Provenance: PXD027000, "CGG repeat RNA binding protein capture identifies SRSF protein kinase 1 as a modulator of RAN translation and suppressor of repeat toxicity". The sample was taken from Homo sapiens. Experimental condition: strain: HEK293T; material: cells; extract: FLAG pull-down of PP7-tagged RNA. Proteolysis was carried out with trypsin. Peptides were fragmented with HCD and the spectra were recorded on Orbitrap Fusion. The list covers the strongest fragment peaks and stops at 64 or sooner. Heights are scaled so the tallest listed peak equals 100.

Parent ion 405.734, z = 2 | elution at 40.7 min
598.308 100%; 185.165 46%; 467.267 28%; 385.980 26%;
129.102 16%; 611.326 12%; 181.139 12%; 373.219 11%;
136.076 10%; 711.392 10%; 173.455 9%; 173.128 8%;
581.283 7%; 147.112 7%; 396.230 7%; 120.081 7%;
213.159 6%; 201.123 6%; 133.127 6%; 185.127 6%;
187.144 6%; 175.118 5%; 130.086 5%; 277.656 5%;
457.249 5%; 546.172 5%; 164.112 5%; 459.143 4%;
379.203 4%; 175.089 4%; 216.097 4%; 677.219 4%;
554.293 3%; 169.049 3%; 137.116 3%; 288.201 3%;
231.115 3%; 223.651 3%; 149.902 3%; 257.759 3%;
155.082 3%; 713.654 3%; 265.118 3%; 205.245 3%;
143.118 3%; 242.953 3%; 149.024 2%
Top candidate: VIMATNR(+6)
Confidence: 50%
Other candidates: VLMATNR(+6) (confidence 50%)
Measured neutral mass: 809.453 Da
Assignments (best match): 164.112 [y1-NH3], 181.139 [y1], 185.165 [a2], 213.159 [b2], 216.097 [internal-TN], 379.203 [y3-NH3], 396.230 [y3], 467.267 [y4], 581.283 [y5-NH3], 598.308 [y5], 711.392 [y6]